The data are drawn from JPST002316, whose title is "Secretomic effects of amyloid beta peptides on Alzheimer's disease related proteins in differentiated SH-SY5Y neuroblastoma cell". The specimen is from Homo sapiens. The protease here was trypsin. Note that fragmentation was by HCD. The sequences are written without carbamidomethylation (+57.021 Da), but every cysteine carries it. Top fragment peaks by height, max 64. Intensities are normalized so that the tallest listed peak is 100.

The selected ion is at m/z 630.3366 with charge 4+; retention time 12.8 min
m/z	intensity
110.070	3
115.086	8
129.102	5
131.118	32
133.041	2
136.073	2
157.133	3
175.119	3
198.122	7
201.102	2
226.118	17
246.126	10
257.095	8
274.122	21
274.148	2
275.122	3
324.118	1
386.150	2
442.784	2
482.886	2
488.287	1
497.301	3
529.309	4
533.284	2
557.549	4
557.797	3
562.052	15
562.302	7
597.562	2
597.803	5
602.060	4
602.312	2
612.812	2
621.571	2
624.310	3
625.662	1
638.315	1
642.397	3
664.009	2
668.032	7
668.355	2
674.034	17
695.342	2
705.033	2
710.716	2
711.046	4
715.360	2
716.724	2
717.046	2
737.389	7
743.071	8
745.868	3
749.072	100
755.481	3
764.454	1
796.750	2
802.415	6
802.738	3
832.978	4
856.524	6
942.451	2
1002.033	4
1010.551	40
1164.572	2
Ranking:
- ICPQPEEHRIQHHTLLASPVR - 99%
PTMs: only the fixed ones | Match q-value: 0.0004 | Residues the ladder does not order: P5-E7, R9-H12, A17-V20
Peak identities:
749.07	y19(3+)
1010.55	y17(2+)
274.12	b2
226.12	PQ internal
674.03	y17(3+)
562.05	y19(4+)
246.13	a2
562.30	y19(4+) isotope
198.12	PQ-28 internal
802.42	y20(3+)
856.52	y8
832.98	y14(2+)
602.06	y20(4+)
529.31	y5
1002.03	y17-17(2+)
642.40	y6
175.12	y1
110.07	immonium H
755.48	y7
497.30	y9(2+)
602.31	y20(4+) isotope
664.01	b16(3+)
386.15	CPQ internal
716.72	y18(3+)
764.45	y13(2+)
488.29	y9-18(2+)